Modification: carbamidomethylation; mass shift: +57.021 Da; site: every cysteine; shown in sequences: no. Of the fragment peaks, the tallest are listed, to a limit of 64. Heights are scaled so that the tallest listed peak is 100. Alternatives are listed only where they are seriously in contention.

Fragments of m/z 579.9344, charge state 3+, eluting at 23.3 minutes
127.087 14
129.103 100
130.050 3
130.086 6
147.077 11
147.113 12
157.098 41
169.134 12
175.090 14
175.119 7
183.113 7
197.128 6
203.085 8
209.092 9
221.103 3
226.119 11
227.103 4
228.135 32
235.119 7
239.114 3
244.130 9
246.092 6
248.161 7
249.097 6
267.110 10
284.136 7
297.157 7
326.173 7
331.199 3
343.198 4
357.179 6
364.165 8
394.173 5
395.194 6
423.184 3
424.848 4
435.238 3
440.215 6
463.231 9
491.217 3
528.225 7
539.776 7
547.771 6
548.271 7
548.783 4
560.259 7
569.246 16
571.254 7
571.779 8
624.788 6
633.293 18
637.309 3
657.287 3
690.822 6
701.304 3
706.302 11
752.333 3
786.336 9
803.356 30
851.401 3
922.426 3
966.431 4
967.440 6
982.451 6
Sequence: GVAMNPVEHPHGGGNHQ
ID confidence: confident, 99%
Elemental formula: C72H108N26O23S; Calculated monoisotopic mass: 1736.7801 Da; Precursor error: +0.7 ppm; Measured neutral mass: 1736.781 Da; Termini: one end was not made by the enzyme; Residues whose order the peaks leave open: G1-V2, M4-N5, P6-H9, G12-N15
Marked peaks: 129.10 -> a(2), 130.05 -> y(1)-NH3, 147.08 -> y(1), 157.10 -> b(2), 169.13 -> internal PV-CO, 175.09 -> internal AM-CO, 197.13 -> internal PV, 203.09 -> internal AM, 228.14 -> b(3), 235.12 -> internal HP, 246.09 -> internal MN, 267.11 -> y(2)-NH3, 284.14 -> y(2), 326.17 -> internal PVE, 364.17 -> internal EHP, 440.22 -> internal NPVE, 463.23 -> internal PVEH, 569.25 -> y(6), 633.29 -> y(12)++, 706.30 -> y(7), 786.34 -> y(8)-NH3, 803.36 -> y(8)

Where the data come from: The origin of the sample is Arabidopsis thaliana. Sample conditions: material: seedlings; genotype: expressing LTi6b-GFP; treatment: control bait LTi6b-GFP; time: 10 days old; extract: GFP-Trap immunoprecipitation, on-bead trypsin digest. Digestion of the proteins employed trypsin. Run on Q Exactive, fragmented with HCD.